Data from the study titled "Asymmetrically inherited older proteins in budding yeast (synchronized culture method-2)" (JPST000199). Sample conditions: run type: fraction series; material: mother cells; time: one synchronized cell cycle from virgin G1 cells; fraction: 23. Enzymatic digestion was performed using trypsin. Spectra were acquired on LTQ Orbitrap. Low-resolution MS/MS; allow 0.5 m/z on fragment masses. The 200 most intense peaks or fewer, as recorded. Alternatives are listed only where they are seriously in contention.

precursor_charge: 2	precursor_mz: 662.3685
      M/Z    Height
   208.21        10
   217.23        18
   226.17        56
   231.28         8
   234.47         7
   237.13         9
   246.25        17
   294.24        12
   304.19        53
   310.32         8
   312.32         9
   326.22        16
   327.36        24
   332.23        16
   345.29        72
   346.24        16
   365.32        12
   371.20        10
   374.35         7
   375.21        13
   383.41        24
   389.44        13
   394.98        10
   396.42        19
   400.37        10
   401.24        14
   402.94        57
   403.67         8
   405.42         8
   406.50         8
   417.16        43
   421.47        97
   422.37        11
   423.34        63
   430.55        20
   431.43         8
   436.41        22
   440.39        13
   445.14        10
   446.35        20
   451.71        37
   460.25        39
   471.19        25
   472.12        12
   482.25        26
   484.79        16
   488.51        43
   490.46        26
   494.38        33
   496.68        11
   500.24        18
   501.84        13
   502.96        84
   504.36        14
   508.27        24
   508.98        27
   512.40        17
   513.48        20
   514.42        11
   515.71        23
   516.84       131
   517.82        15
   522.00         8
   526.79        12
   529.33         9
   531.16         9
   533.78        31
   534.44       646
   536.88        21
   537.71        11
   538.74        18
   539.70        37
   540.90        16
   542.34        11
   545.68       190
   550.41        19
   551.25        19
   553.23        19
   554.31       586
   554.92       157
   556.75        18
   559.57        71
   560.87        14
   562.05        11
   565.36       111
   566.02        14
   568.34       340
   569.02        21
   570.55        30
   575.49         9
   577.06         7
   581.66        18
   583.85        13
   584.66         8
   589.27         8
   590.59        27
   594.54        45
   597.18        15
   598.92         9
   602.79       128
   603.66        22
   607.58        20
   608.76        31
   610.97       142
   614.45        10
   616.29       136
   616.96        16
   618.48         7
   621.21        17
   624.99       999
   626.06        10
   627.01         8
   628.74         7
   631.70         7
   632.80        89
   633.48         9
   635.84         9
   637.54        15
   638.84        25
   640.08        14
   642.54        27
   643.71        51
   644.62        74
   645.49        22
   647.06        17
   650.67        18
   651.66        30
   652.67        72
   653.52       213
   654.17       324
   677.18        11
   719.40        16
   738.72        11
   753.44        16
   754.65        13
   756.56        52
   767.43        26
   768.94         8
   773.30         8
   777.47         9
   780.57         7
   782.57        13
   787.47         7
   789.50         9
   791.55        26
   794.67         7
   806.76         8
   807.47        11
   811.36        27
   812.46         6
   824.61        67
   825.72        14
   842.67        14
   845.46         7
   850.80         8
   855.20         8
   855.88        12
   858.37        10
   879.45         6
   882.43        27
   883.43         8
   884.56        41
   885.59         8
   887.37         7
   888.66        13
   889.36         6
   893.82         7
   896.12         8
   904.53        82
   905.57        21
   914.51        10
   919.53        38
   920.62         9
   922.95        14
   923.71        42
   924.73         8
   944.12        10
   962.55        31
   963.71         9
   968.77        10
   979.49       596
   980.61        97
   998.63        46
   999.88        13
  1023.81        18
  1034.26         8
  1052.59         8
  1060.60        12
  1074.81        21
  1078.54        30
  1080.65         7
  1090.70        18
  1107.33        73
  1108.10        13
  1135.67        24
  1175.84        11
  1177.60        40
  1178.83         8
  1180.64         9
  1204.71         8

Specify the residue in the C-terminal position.
Glycine, G.

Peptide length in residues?
It has 12 residues.

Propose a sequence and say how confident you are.
LPK(+6.02)PAGWQNHIG (secure, 99%)

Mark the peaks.
568.34 [y(5)] | 811.36 [y(7) +GW] | 882.43 [y(8) +A] | 979.49 [y(9) +P] | 345.29 [b(3) +LPK(+6.02)] | 513.48 [b(5) +PA] | 570.55 [b(6) +G] | 756.56 [b(7) +W] | 884.56 [b(8) +Q] | 998.63 [b(9) +N] | 1135.67 [b(10) +H] | 624.99 [b(11)²⁺ +I] | 962.55 [y(9)-NH3] | 327.36 [b(3)-H2O] | 653.52 [p-H2O²⁺] | 812.46 [y(7) M+1] | 883.43 [y(8) M+1] | 885.59 [b(8) M+1] | 963.71 [y(9)-NH3 M+1]

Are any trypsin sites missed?
The peptide contains none.

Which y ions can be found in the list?
y5, y7, y8 and y9.